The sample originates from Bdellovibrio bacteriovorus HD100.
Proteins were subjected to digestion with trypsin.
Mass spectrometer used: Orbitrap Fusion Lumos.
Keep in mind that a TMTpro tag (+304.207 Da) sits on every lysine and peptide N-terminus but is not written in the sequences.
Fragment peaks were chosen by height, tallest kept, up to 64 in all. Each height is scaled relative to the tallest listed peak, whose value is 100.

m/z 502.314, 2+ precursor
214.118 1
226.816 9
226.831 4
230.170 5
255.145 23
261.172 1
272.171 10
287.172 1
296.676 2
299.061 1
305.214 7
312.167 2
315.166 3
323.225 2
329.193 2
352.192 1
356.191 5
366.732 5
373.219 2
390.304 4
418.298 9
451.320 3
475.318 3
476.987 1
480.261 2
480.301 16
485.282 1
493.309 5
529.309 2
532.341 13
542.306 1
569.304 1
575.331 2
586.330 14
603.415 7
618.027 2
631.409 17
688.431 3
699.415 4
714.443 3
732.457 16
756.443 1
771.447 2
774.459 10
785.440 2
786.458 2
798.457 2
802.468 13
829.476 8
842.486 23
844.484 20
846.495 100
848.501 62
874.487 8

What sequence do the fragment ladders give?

With m/z 502.314 and charge 2+, the precursor has a neutral mass of 1002.613 Da.

With water plus a proton (19.018) as the starting point, the y ladder from the C-terminus reads:
y2 272.171: +253.153 = possibly P + R
y3 373.219: +101.048 = T
y? 529.309: +156.090 = possibly R, or G + V
y? 586.330: +57.021 = G
From the last y ion up to MH+: 417.29 = L/I with the terminal +304.21

b ladder as read from the N-terminus, with a proton (1.007) as the base:
b1 418.298: +417.291 = L/I with the terminal +304.21
b2 475.318: +57.020 = G
b3 532.341: +57.023 = G
b4 631.409: +99.068 = V
b5 732.457: +101.048 = T
Step from the last b ion to MH+ less water: 253.15 = possibly P + R

Result: LGGVT{253.153}, incomplete where a mass is shown. L is written for L/I.

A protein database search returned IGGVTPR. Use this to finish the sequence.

Gap 253.153 -> PR (253.154)
Calculated mass 1002.615 Da; observed 1002.613 Da.

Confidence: 98%
Annotation: 214.118 = int. GGV, 255.145 = y2-NH3, 272.171 = y2, 305.214 = tag ion, 315.166 = int. GGVT, 356.191 = y3-NH3, 373.219 = y3, 390.304 = a1, 418.298 = b1, 475.318 = b2, 493.309 = prec-H2O^2, 529.309 = y5, 532.341 = b3, 569.304 = y6-NH3, 586.330 = y6, 603.415 = a4, 631.409 = b4, 714.443 = b5-H2O, 732.457 = b5